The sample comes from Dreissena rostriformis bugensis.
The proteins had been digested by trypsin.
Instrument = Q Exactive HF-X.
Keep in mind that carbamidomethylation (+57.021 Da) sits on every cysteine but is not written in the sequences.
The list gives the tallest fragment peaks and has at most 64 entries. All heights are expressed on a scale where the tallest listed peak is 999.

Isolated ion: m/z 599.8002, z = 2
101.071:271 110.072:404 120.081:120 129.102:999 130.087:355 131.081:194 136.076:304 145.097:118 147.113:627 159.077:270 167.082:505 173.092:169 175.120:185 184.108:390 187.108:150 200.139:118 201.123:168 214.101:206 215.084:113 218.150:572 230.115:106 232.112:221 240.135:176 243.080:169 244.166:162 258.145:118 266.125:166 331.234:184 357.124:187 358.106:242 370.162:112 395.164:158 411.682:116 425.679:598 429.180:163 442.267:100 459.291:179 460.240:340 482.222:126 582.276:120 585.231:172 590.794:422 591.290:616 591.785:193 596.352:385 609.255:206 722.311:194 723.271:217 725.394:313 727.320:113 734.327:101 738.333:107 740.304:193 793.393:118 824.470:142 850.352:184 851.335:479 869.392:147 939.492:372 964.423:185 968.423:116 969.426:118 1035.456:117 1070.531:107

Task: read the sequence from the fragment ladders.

The precursor has m/z 599.8002 and charge 2+, which gives a neutral mass of 1197.586 Da.

y series (read from the C-terminus; start 19.018, water plus a proton):
y1 147.113: +128.095 = K
y2 218.150: +71.037 = A
y3 331.234: +113.084 = L/I
y4 459.291: +128.057 = Q
y5 596.352: +137.061 = H
y6 725.394: +129.042 = E
y7 824.470: +99.076 = V
y8 939.492: +115.022 = D
y9 1070.531: +131.039 = M
Remainder from the last y ion to MH+: 128.06 = Q

It matches QMDVEHQIAK, which is 1197.581 Da by calculation. The masses do not tell L from I, so that choice is not read from the ladders.

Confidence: confident
Interpreted peaks:
ion	m/z
a1+	101.071
H immonium	110.072
y1-H2O+	129.102
y1-NH3+	130.087
y1+	147.113
y2-H2O+	200.139
y2-NH3+	201.123
y2+	218.150
a2+	232.112
b2-NH3+	243.080
internal HQ	266.125
y3+	331.234
b3-H2O+	357.124
b3-NH3+	358.106
internal EHQ	395.164
b7-H2O++	425.679
y4-NH3+	442.267
y4+	459.291
b8-H2O++	482.222
b5-H2O+	585.231
precursor-H2O++	590.794
precursor-NH3++	591.290
y5+	596.352
b6-NH3+	723.271
y6+	725.394
b6+	740.304
y7+	824.470
b7-H2O+	850.352
b7-NH3+	851.335
y8+	939.492
b8-NH3+	964.423
b9-NH3+	1035.456
y9+	1070.531